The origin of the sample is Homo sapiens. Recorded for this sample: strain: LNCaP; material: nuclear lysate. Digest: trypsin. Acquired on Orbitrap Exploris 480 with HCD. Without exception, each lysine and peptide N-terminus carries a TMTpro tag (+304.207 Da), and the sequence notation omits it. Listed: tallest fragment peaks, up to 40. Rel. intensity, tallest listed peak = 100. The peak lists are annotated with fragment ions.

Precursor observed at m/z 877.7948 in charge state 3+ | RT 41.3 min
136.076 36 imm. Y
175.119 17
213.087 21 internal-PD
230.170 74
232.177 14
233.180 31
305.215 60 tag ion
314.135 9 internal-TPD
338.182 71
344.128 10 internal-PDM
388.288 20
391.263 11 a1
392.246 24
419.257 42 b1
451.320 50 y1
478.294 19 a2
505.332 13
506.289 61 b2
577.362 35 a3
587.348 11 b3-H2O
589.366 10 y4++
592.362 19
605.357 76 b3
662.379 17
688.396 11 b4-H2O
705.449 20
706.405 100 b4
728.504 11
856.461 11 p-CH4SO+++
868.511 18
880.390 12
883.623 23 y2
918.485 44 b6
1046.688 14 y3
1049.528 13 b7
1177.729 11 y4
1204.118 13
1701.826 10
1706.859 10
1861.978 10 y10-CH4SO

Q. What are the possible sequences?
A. NSVTPDMM[+15.9949]EEMYKK
Match confidence: 0.95
Other candidates: none

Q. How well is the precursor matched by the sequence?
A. Theory gives m/z 877.7931; the error is then +1.9 ppm.

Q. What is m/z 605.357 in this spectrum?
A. m/z 605.357 represents b3, namely the first 3 residues (NSV), charge 1+.

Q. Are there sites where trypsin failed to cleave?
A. Count: 1. Location: after K13.